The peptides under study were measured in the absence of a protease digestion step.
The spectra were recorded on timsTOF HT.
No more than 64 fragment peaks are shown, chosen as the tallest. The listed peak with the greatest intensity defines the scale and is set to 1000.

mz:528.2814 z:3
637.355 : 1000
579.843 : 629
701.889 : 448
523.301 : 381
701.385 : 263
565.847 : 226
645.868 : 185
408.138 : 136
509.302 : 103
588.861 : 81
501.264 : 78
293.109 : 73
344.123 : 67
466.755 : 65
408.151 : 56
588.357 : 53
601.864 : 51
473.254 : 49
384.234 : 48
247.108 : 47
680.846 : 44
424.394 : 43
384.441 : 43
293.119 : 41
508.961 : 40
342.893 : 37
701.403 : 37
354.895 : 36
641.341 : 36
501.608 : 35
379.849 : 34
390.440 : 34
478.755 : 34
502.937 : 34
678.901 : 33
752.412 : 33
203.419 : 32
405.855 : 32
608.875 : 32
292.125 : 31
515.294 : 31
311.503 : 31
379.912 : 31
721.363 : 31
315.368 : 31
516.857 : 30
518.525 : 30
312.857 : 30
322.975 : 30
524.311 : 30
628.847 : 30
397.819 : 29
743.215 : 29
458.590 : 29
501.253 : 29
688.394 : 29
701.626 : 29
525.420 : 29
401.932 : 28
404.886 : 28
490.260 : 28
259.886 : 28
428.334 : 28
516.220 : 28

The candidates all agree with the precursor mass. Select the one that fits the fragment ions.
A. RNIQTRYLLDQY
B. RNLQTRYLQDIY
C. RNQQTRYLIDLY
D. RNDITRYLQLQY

Option A: RNIQTRYLLDQY.

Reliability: 0.99
Identified fragments:
| m/z | ion |
|---|---|
| 293.109 | y2-NH3+ |
| 384.234 | b3+ |
| 408.138 | y3-NH3+ |
| 466.755 | b7++ |
| 523.301 | b8++ |
| 579.843 | b9++ |
| 628.847 | b10-NH3++ |
| 637.355 | b10++ |
| 701.385 | b11++ |
| 701.889 | b11++ M+1 |
| 752.412 | b6-NH3+ |